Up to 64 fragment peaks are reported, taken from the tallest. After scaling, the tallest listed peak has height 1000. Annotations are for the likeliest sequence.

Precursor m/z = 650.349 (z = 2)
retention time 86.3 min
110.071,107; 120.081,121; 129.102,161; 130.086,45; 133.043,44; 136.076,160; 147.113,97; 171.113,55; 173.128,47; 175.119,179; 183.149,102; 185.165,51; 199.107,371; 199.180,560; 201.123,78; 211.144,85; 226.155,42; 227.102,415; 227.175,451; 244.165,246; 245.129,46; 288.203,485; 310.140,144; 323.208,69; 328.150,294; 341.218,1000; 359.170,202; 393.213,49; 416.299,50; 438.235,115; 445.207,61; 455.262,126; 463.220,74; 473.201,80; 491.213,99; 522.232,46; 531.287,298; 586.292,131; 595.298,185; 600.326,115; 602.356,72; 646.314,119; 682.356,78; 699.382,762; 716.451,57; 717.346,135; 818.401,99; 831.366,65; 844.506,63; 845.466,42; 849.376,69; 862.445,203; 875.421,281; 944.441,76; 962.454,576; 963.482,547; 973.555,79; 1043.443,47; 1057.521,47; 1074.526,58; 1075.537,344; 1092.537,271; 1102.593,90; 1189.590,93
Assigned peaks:
171.113 → a2
175.119 → y1
199.107 → b2
288.203 → y2
310.140 → b3-18
328.150 → b3
416.299 → y3
602.356 → y5
Proposed peptide: TPEEQLADKLR (prob. 65%); else anything else (prob. 35%)
Neutral mass: 1298.683 Da

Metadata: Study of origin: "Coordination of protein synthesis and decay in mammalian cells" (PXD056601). Organism of origin: Mus musculus. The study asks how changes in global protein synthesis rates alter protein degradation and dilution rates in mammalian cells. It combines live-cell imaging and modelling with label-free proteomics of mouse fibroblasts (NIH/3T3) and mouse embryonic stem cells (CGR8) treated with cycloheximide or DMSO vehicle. The peptides result from digestion with trypsin. For these measurements the instrument was Orbitrap Exploris 480 and fragmentation was done by HCD.